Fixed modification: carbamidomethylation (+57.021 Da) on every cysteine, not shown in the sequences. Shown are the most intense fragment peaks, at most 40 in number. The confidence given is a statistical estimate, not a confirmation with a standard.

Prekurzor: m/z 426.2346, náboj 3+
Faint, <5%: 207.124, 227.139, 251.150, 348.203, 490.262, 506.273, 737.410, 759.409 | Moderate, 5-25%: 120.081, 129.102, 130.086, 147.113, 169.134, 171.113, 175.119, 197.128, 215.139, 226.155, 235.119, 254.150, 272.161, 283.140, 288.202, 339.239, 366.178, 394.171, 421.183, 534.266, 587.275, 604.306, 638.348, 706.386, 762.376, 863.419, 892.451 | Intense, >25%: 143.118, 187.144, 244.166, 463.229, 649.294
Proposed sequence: GLTIGEPHIDPK, 0.99
Precursor error: -0.3 ppm | Share of listed intensity explained: 59% | From protein: PPIase cyclophilin-type domain-containing protein (g.31819, A0A1B6GAN2) | Position in protein: 300-311 | Order not shown by the fragments: G1-L2, G5-E6, P7-D10
Identified fragments: y1-18 at 129.102, y1-17 at 130.086, a2 at 143.118, y1 at 147.113, b2 at 171.113, y2-18 at 226.155, y2-17 at 227.139, y2 at 244.166, b3-18 at 254.150, b3 at 272.161, PHI internal at 348.203, HID internal at 366.178, GEPH internal at 421.183, PHID internal at 463.229, y6 at 706.386, y8 at 892.451

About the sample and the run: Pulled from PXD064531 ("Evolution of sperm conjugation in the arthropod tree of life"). Recorded for this sample: organism: Cuerna striata; material: spermatostyles (pooled from several males); extract: SDS-PAGE gel slice, in-gel tryptic digest; fraction: gel slice 3. Protease used: trypsin. Which instrument? Orbitrap Fusion Lumos.